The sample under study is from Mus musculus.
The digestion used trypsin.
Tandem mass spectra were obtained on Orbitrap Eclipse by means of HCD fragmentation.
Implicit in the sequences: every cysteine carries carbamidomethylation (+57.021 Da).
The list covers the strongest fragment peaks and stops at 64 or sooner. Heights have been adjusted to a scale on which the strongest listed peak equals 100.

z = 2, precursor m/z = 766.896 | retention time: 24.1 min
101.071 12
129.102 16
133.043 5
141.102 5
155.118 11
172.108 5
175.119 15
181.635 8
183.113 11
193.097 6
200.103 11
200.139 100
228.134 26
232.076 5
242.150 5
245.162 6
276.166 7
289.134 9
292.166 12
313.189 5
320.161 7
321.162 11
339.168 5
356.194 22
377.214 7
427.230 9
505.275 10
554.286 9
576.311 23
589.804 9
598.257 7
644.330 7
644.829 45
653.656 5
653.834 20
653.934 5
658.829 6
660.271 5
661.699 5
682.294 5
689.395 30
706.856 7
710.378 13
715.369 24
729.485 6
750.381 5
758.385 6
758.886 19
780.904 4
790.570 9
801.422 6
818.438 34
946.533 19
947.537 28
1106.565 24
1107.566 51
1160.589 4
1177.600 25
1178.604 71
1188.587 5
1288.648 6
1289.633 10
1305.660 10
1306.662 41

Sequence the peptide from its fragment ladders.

The precursor appears at m/z 766.896 with charge 2+; its neutral mass is 1531.777 Da.

y-ion ladder, read starting at the C-terminus, from H2O plus a proton (19.018):
y1 175.119: +156.101 = R
y2 276.166: +101.047 = T
y3 377.214: +101.048 = T
y4 505.275: +128.061 = Q
y5 576.311: +71.036 = A
y6 689.395: +113.084 = L/I
y7 818.438: +129.043 = E
y8 946.533: +128.095 = K
y9 1106.565: +160.032 = C(+57.02)
y10 1177.600: +71.035 = A
y11 1305.660: +128.060 = Q
Whole peptide (MH+) minus the last y ion: 227.12 = a gap that may be A + R, or L/I + N, or Q + V (this step gives no order)

From a start of one proton (1.007), the b ions read from the N-terminal end:
b2 228.134: +227.127 = a gap that may be A + R, or L/I + N, or Q + V (this step gives no order)
b3 356.194: +128.060 = Q
b4 427.230: +71.036 = A

What the steps support is <gap 227.127>QACKELAQTTR; they leave the rest open. I and L are not distinguished.

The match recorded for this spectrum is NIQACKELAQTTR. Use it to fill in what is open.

- NI: calculated 227.127, observed 227.127
The peptide's calculated mass is 1531.778 Da.

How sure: confident, 99%
Peak annotations:
Imm-Q 101.07
Imm-C(cam) 133.04
int. QA-CO 172.11
y1 175.12
int. QA 200.10
a2 200.14
b2 228.13
int. AC 232.08
int. IQ 242.15
y2 276.17
int. CK 289.13
int. IQA 313.19
b3-NH3 339.17
b3 356.19
y3 377.21
b4 427.23
y4 505.28
y5 576.31
y11-H2O++ 644.33
y6 689.40
parent-NH3++ 758.39
y7 818.44
y8 946.53
y9 1106.57
y10 1177.60
y11 1305.66